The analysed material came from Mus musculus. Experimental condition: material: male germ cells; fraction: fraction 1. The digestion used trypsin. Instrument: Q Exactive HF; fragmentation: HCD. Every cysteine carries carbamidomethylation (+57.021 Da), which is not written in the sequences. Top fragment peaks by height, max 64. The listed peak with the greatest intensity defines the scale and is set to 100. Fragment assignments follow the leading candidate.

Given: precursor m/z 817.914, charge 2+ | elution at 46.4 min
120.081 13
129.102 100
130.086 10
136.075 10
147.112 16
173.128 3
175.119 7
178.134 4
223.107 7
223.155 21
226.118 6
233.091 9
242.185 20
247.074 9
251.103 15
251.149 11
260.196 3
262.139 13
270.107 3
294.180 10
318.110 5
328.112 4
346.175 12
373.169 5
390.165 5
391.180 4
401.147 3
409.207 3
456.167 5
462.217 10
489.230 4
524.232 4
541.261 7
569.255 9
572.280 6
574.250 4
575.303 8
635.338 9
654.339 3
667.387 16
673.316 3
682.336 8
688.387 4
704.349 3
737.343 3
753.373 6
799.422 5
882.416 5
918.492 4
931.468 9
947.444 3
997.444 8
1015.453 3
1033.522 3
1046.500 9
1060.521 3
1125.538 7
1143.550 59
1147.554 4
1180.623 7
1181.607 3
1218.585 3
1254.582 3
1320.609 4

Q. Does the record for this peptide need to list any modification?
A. Yes, the peptide has deamidation on N6.

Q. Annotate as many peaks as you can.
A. 147.112 [y1 +K], 262.139 [y2 +D], 391.180 [y3 +E], 462.217 [y4 +A], 575.303 [y5 +L], 688.387 [y6 +I], 931.468 [y8 +DQ], 1046.500 [y9 +N(deam)], 1143.550 [y10 +P], 572.280 [y10++], 251.103 [b2 +YS], 704.349 [b6], 947.444 [b8 +DQ], 1060.521 [b9 +I], 129.102 [y1-H2O], 130.086 [y1-NH3], 373.169 [y3-H2O], 799.422 [y7-NH3], 1125.538 [y10-H2O], 233.091 [b2-H2O], 346.175 [b3-H2O], 223.107 [a2], 328.112 [internal PN(deam)D], 569.255 [internal PN(deam)DQI], 682.336 [internal PN(deam)DQIL], 136.075 [Y immonium]

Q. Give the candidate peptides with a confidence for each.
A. YSLKPN(deam)DQILAEDK - secure